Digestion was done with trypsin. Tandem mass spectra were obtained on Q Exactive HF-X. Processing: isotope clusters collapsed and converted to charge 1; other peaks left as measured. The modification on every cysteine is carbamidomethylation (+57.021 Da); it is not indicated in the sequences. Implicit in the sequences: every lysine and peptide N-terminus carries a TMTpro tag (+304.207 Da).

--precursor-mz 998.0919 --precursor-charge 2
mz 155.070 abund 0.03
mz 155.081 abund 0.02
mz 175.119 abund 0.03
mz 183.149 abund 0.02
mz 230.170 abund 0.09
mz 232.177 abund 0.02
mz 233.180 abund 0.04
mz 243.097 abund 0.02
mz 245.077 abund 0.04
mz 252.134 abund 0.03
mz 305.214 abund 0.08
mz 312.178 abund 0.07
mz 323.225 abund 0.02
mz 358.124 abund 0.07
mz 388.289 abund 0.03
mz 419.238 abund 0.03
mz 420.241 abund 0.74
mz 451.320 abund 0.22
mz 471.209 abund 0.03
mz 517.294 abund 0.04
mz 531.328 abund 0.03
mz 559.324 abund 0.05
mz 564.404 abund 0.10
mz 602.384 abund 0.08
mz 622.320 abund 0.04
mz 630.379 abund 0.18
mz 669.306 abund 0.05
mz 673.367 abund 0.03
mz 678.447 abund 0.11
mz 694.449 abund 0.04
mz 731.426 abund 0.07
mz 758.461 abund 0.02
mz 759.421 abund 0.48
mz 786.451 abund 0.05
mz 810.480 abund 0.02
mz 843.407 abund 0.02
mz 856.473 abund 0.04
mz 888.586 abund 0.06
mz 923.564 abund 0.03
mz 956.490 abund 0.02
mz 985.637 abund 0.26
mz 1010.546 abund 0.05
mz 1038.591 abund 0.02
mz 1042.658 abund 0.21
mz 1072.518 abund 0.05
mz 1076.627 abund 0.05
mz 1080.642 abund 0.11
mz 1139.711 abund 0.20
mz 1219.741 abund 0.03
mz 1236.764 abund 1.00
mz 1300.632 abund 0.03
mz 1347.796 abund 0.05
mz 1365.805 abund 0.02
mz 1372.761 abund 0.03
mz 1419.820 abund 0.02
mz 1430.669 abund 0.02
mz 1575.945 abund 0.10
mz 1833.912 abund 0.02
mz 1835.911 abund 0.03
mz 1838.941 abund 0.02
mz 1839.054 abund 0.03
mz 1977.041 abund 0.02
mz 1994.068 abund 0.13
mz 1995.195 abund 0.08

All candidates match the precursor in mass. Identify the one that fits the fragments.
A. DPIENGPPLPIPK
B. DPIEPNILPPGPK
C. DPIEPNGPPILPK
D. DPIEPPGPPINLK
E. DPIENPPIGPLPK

D

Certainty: 0.99
Peak assignments: 155.081 [internal PG]; 252.134 [internal PPG]; 305.214 [whole tag]; 420.241 [b1]; 451.320 [y1]; 517.294 [b2]; 559.324 [internal PPGPPI]; 564.404 [y2]; 602.384 [a3]; 630.379 [b3]; 678.447 [y3]; 731.426 [a4]; 759.421 [b4]; 856.473 [b5]; 888.586 [y5]; 985.637 [y6]; 1010.546 [b7]; 1042.658 [y7]; 1139.711 [y8]; 1219.741 [y9-NH3]; 1236.764 [y9]; 1347.796 [y10-H2O]; 1365.805 [y10]; 1575.945 [y12]